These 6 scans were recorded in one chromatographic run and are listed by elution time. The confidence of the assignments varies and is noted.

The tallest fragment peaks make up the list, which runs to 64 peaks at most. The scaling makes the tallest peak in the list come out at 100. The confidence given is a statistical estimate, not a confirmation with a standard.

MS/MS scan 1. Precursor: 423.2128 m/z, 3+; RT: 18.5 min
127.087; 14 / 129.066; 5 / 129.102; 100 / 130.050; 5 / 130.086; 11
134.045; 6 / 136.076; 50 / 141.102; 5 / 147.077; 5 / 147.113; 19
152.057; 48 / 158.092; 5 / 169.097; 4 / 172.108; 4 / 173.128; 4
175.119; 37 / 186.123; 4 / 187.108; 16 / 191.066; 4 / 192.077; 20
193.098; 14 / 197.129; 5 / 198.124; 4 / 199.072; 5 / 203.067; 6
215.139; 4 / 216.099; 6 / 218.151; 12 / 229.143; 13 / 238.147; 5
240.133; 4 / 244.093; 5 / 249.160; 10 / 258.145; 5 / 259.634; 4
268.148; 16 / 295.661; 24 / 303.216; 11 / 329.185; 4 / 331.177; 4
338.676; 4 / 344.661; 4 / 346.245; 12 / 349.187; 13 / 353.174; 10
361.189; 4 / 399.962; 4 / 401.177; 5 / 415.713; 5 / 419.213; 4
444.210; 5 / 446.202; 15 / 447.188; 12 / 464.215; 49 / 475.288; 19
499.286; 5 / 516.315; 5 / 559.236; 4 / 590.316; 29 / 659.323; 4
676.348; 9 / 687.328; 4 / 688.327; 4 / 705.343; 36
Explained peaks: 147.113 (y1) | 218.151 (y2) | 346.245 (y3) | 475.288 (y4) | 238.147 (y4 2+) | 590.316 (y5) | 295.661 (y5 2+) | 705.343 (y6) | 353.174 (y6 2+) | 186.123 (b2) | 349.187 (b3) | 464.215 (b4) | 129.102 (y1-H2O) | 130.086 (y1-NH3) | 229.143 (y4-H2O 2+) | 687.328 (y6-H2O) | 344.661 (y6-NH3 2+) | 169.097 (b2-NH3) | 331.177 (b3-H2O) | 446.202 (b4-H2O) | 447.188 (b4-NH3) | 240.133 (internal EK-H2O) | 258.145 (internal EK) | 329.185 (internal EKA) | 444.210 (internal DEKA) | 136.076 (immonium Y)
Peptide call: KGYN[Deamidated]VN[Deamidated]DEKAK
Certainty: high
Mass error: +5.8 ppm
Bonds covered: 9 of 10
Protein match: Brain acid soluble protein 1 (BASP1, P80723)

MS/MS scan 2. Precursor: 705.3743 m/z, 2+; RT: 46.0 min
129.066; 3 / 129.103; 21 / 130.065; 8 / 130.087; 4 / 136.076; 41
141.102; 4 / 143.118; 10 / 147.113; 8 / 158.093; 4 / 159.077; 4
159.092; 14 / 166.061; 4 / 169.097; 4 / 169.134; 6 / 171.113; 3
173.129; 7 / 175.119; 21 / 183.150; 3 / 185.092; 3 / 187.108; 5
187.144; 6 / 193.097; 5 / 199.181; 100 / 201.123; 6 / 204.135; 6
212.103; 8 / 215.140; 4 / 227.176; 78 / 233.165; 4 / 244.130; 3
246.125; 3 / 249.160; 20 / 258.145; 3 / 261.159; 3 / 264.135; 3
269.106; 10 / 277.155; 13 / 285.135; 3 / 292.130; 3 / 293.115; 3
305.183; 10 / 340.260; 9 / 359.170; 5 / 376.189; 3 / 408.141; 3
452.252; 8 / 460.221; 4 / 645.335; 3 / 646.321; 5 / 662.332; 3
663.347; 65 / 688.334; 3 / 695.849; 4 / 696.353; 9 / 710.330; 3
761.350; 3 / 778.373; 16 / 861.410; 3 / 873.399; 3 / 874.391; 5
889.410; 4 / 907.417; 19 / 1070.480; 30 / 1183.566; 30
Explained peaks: 147.113 (y1) | 204.135 (y2) | 305.183 (y3) | 452.252 (y4) | 663.347 (y6) | 778.373 (y7) | 907.417 (y8) | 1070.480 (y9) | 1183.566 (y10) | 227.176 (b2) | 340.260 (b3) | 129.103 (y1-H2O) | 130.087 (y1-NH3) | 187.108 (y2-NH3) | 645.335 (y6-H2O) | 646.321 (y6-NH3) | 761.350 (y7-NH3) | 889.410 (y8-H2O) | 199.181 (a2) | 159.077 (internal TG) | 212.103 (internal PN) | 249.160 (internal LY-CO) | 277.155 (internal LY) | 293.115 (internal YE) | 359.170 (internal PNF) | 408.141 (internal YEN[Deamidated]) | 460.221 (internal PNFT) | 136.076 (immonium Y)
Peptide call: IILYEN[Deamidated]PNFTGK
Certainty: high
Mass error: +7.2 ppm
Bonds covered: 9 of 11
Protein match: Beta-crystallin B2 (CRYBB2, P43320)

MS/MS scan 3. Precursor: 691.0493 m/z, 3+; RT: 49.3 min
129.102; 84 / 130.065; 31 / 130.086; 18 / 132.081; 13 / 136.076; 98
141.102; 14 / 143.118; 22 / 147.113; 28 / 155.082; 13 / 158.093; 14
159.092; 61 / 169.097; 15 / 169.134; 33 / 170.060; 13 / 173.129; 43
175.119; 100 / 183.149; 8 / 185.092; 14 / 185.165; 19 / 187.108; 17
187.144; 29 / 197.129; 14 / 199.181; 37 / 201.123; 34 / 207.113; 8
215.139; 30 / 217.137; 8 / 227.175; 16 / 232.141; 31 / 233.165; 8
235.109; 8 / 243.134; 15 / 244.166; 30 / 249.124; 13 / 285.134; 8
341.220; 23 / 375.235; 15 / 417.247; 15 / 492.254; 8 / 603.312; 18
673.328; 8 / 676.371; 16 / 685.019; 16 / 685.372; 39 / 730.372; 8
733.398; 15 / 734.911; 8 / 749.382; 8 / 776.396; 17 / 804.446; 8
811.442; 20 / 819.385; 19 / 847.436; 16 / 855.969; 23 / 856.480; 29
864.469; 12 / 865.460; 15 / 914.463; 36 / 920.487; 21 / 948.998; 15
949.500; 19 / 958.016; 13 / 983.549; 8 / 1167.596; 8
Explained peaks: 175.119 (y1) | 232.141 (y2) | 603.312 (y5) | 819.385 (y7) | 227.175 (b2) | 983.549 (b9) | 734.911 (b13 2+) | 855.969 (b15 2+) | 920.487 (b16 2+) | 948.998 (b17 2+) | 158.093 (y1-NH3) | 914.463 (y16-NH3 2+) | 199.181 (a2) | 685.372 (prec-NH3 3+) | 949.500 (b17 2+ M+1)
Peptide call: LLTEREVAALRSQ[Deamidated]LEEGR
Certainty: medium

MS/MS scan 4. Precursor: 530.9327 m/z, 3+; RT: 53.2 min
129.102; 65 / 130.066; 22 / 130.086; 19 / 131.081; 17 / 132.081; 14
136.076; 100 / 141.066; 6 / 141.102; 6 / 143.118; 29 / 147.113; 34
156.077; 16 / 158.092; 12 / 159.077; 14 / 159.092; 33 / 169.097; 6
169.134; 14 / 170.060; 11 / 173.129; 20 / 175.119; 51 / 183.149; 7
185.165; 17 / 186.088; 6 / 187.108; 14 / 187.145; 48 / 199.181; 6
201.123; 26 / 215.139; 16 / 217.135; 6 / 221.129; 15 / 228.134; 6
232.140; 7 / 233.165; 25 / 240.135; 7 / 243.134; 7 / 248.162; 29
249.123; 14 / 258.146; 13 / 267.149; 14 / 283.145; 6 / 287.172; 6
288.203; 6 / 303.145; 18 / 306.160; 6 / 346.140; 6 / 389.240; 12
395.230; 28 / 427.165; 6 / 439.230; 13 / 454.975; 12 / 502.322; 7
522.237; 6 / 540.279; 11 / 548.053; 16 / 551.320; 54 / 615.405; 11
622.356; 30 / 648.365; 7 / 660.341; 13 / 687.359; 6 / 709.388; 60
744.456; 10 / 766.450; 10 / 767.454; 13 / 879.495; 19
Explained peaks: 147.113 (y1) | 248.162 (y2) | 395.230 (y3) | 551.320 (y5) | 622.356 (y6) | 709.388 (y7) | 879.495 (y9) | 186.088 (b2) | 129.102 (y1-H2O) | 130.086 (y1-NH3) | 158.092 (a2) | 228.134 (internal AGV) | 240.135 (internal GLS-H2O) | 258.146 (internal GLS) | 136.076 (immonium Y)
Peptide call: ANN[Deamidated]TFYGLSAGVFTK
Certainty: medium
Next best: AN[Deamidated]NTFYGLSAGVFTK, very low
Protein match: Aldehyde dehydrogenase 1A1 (ALDH1A1, P00352)

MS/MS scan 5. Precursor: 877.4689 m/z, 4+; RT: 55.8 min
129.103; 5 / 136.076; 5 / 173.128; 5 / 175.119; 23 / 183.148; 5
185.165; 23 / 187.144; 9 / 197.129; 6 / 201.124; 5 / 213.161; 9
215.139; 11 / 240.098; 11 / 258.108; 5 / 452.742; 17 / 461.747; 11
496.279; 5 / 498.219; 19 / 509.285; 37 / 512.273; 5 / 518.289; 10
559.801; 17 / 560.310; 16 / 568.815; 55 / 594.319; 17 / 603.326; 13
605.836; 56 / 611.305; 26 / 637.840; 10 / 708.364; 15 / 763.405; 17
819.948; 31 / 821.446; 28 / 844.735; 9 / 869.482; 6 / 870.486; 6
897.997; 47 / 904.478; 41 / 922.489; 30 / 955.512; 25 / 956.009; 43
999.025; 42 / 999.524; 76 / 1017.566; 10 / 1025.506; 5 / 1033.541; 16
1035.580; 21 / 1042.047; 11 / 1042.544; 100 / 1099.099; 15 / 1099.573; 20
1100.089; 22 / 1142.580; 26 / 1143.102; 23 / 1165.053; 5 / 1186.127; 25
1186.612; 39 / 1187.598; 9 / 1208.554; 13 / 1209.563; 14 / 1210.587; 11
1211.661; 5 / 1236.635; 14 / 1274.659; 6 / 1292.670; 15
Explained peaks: 175.119 (y1) | 605.836 (y11 2+) | 763.405 (y14 2+) | 819.948 (y15 2+) | 869.482 (y16 2+) | 897.997 (y17 2+) | 955.512 (y18 2+) | 999.025 (y19 2+) | 1042.544 (y20 2+) | 1099.099 (y21 2+) | 1142.580 (y22 2+) | 1186.127 (y23 2+) | 1236.635 (y24 2+) | 1099.573 (y32 3+) | 496.279 (b5) | 611.305 (b6) | 708.364 (b7) | 821.446 (b8) | 922.489 (b9) | 1035.580 (b10) | 568.815 (y10-NH3 2+) | 1033.541 (y20-H2O 2+) | 904.478 (b9-H2O) | 1017.566 (b10-H2O) | 1292.670 (b13-H2O) | 183.148 (a2) | 173.128 (internal SL-CO) | 185.165 (internal VL-CO) | 187.144 (internal LT-CO) | 197.129 (internal LT-H2O) | 201.124 (internal SL) | 213.161 (internal VL) | 215.139 (internal LT) | 498.219 (internal PADVD) | 956.009 (y18 2+ M+1) | 999.524 (y19 2+ M+1)
Peptide call: IPADVDPLTITSSLSSDGVLTVN[Deamidated]GPRKQVSGPER
Certainty: medium
Next best: PIADVDPLTITSSLSSDGVLTVN[Deamidated]GPRKQVSGPER, very low

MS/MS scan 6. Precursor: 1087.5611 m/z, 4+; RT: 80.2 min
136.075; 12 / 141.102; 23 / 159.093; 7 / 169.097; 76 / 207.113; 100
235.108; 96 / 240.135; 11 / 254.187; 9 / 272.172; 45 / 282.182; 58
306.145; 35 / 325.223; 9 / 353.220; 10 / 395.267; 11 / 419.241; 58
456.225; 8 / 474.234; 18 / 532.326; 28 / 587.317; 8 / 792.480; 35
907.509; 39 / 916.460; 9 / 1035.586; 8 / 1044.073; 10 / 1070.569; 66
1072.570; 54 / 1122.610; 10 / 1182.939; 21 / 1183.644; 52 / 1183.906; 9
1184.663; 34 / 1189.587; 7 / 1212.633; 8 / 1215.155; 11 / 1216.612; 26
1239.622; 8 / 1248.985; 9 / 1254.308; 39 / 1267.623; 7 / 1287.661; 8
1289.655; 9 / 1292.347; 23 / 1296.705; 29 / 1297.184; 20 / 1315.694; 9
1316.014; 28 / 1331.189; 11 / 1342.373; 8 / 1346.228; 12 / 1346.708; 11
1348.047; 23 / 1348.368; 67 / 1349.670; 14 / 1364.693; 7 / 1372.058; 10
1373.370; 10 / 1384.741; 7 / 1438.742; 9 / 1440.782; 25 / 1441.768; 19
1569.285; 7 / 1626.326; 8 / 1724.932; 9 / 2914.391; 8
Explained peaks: -
Peptide call: not identified

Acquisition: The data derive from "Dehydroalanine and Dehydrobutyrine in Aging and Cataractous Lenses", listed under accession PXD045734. The sample is from Homo sapiens. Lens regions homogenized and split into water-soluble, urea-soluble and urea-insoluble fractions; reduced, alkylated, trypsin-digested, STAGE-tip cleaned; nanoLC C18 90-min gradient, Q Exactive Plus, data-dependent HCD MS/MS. Proteolytic enzyme: trypsin. Fragmentation type: HCD.